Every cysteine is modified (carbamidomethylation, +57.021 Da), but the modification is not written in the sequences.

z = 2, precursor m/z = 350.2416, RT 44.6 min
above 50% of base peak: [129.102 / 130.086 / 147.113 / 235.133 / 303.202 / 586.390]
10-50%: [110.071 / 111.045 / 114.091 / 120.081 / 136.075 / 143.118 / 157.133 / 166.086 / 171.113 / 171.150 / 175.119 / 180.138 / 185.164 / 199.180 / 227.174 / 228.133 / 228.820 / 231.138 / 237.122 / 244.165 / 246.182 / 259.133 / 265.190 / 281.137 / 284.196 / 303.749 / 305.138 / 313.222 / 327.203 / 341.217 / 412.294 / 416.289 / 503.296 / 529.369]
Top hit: LGLIGVK - very strong
Mods: none; Elemental formula: C33H62N8O8; Calculated mass: 698.4691 Da; Error: -0.6 ppm
Fragment matches: 129.102 -> y1-18; 130.086 -> y1-17; 143.118 -> a2; 147.113 -> y1; 171.113 -> b2; 199.180 -> internal LI-28; 227.174 -> internal LI; 246.182 -> y2; 265.190 -> y5^2+; 284.196 -> b3; 303.202 -> y3; 341.217 -> internal GLIG; 416.289 -> y4; 529.369 -> y5; 586.390 -> y6

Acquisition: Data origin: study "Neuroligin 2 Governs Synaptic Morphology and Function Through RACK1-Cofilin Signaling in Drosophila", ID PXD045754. The sample was obtained from Drosophila melanogaster. Sample conditions: extract: affinity pull-down. The proteins were cleaved with trypsin. Instrument: Q Exactive, HCD.